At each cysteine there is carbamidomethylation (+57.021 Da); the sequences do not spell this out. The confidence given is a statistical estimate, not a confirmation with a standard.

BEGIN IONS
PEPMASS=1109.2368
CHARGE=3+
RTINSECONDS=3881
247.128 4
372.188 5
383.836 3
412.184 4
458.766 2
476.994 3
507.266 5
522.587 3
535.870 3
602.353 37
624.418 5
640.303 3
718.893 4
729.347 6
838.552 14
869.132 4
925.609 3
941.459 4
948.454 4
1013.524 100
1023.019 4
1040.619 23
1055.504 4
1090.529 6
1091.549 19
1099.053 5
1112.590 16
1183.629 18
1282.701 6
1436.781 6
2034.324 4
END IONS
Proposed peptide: VGVRIVTISDPNNAGCSATMVAVPAGADPSTVAK (confidence 90%)
Chemical formula: C140H237N41O48S2
Calculated mass: 3324.6806 Da
Precursor mass error: +2.4 ppm
Intensity explained: 76%
Bond coverage: 9 of 33
From protein: AT-rich interactive domain-containing protein 2 (ARID2, Q68CP9)
Location: 1534-1567
Species: Homo sapiens
Neutral mass: 3324.689 Da
Residues whose order the peaks leave open: V1-V6, T7-I8, S9-D10, P11-A14, G15-M20, P24-D28, P29-K34
Matched peaks: internal-PAGAD (412.184) | y11++ (507.266) | y6 (602.353) | b6 (624.418) | b14++ (718.893) | b8 (838.552) | b19-NH3++ (948.454) | y11 (1013.524) | b10 (1040.619) | b22-NH3++ (1099.053) | y12 (1112.590) | y13 (1183.629) | y14 (1282.701) | b14 (1436.781)

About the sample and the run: Biological source: Homo sapiens. Sample details: strain: U2OS; treatment: untreated; time: 0 h; extract: His10-SUMO-2 conjugate purification (denaturing). For digestion, trypsin was used. Frag. method: HCD.